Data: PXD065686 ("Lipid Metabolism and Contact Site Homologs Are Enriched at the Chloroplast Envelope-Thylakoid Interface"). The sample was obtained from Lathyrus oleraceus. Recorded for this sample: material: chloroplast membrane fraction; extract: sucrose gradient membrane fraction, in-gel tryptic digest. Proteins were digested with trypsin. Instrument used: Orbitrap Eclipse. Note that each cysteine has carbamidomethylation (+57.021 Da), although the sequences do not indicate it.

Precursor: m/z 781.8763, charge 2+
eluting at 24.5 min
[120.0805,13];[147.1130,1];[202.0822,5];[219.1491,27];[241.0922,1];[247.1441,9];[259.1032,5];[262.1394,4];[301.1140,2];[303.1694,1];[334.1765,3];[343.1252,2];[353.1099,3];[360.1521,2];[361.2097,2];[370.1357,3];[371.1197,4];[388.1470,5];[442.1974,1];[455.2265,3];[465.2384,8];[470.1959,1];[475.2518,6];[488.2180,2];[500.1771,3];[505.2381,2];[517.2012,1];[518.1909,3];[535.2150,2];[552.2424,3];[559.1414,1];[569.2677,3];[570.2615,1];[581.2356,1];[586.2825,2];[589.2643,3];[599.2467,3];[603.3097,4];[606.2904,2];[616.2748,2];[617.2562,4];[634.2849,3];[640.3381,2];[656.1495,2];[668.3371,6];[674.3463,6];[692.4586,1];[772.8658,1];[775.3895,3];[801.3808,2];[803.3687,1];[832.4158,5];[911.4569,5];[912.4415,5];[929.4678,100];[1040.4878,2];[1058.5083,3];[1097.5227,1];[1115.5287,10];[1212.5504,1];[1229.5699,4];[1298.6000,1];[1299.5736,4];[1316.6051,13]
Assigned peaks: y(1) 147.1130; y(2) 262.1394; y(3) 361.2097; y(4) 475.2518; y(5) 603.3097; y(6) 674.3463; y(7) 775.3895; y(8) 832.4158; y(9) 929.4678; y(9)++ 465.2384; y(10) 1058.5083; y(11) 1115.5287; y(12) 1229.5699; y(13) 1316.6051; b(2) 247.1441; b(3) 334.1765; b(5) 505.2381; b(6) 634.2849; y(5)-NH3 586.2825; y(9)-H2O 911.4569; y(9)-NH3 912.4415; y(11)-H2O 1097.5227; y(12)-NH3 1212.5504; y(12)-H2O++ 606.2904; y(13)-H2O 1298.6000; y(13)-NH3 1299.5736; b(5)-NH3 488.2180; b(6)-H2O 616.2748; b(6)-NH3 617.2562; a(2) 219.1491; precursor-H2O++ 772.8658; int. SN 202.0822; int. SNG-H2O 241.0922; int. SNG 259.1032; int. NGE 301.1140; int. SNGE 388.1470; int. PGTAQ 455.2265; int. PGTAQN 569.2677; imm(F) 120.0805
Plausible peptides:
#1 FVSNGEPGTAQNVDK [0.99]
Mods: none
Formula: C66H103N19O25
Precursor error: +0.5 ppm
Share of listed intensity explained: 84%
Backbone bonds with an ion: 13 of 14
Protein match: Peroxisomal biogenesis factor (KIW84_033723, A0A9D4XWM4)
Species: Pisum sativum
Order not fixed by the main ion series: F1-V2